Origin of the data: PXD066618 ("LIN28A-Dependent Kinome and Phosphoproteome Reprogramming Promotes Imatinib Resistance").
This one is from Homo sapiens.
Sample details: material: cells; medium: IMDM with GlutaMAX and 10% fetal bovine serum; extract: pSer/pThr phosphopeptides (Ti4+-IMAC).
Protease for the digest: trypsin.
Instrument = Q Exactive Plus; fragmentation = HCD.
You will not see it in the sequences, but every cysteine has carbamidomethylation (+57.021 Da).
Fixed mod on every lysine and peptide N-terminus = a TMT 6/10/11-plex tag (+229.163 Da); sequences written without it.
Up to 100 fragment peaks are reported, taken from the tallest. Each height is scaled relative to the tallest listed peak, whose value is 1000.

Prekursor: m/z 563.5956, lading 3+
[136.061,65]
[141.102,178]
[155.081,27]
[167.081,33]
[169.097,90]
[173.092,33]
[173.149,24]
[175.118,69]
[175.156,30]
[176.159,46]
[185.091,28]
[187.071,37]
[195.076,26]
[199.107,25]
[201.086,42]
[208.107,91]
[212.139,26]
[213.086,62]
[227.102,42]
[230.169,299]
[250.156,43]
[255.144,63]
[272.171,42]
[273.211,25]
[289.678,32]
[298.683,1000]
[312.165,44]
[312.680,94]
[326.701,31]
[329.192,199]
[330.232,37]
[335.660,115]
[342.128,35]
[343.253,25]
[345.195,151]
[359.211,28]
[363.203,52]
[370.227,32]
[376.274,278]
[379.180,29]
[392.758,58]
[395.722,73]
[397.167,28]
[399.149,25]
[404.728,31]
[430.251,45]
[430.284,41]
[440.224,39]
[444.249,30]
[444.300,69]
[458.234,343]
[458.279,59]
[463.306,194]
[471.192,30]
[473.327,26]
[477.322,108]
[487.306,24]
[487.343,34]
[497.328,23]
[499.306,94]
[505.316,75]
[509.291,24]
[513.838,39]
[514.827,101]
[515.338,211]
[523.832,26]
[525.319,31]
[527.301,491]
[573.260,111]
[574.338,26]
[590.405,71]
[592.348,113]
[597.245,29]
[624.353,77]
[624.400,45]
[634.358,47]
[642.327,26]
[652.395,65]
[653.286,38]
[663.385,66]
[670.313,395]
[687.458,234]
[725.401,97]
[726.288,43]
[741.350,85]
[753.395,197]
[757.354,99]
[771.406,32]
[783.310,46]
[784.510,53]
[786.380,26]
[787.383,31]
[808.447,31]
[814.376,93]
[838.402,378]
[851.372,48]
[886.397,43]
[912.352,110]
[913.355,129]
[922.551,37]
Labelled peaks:
175.118	y1 +R
272.171	y2 +P
329.192	y3 +G
458.234	y4 +E
573.260	y5 +D
670.313	y6 +P
335.660	y6^2
741.350	y7 +A
838.402	y8 +P
345.195	b1 +D
458.279	b2 +L
851.372	b5 +S(ph)PE
255.144	y2-NH3
312.165	y3-NH3
440.224	y4-H2O
653.286	y6-NH3
527.301	b3-H3PO4
624.353	b4-H3PO4
753.395	b5-H3PO4
430.284	a2
342.128	int PDE
399.149	int PDEG
230.169	cleaved tag
Suggested sequence: DLS(ph)PEPAPDEGPR (prob. 99%)
Calculated monoisotopic mass: 1687.7657 Da; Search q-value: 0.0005; Neutral mass: 1687.765 Da